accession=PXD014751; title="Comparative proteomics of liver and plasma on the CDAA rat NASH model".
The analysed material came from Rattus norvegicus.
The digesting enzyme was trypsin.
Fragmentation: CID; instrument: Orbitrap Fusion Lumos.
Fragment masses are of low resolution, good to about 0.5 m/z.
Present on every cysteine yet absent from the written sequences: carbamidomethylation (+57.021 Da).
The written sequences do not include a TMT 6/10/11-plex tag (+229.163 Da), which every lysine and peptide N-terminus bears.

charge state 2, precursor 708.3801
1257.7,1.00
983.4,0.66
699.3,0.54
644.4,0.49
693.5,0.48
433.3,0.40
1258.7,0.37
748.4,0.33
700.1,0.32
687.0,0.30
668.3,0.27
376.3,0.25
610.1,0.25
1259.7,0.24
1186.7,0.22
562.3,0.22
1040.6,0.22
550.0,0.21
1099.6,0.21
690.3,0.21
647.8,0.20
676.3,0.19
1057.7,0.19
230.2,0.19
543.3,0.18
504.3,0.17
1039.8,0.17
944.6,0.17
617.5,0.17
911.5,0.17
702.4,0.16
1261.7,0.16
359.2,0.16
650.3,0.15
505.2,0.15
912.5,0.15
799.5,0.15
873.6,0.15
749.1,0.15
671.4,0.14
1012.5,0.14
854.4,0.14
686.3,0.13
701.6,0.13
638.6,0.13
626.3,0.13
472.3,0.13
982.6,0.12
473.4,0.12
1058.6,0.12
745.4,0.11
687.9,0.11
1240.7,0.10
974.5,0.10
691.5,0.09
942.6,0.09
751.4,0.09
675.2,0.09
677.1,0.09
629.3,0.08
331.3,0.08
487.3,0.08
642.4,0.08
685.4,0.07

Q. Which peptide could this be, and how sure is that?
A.
* SSTYWEGK [0.99]

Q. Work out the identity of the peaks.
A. 983.4 is b6, 699.3 is prec-H2O++, 433.3 is y2, 748.4 is y4, 668.3 is b4, 376.3 is y1, 562.3 is y3, 1040.6 is b7, 1099.6 is y7, 911.5 is y5, 650.3 is b4-H2O, 1012.5 is y6, 854.4 is b5, 487.3 is b3-H2O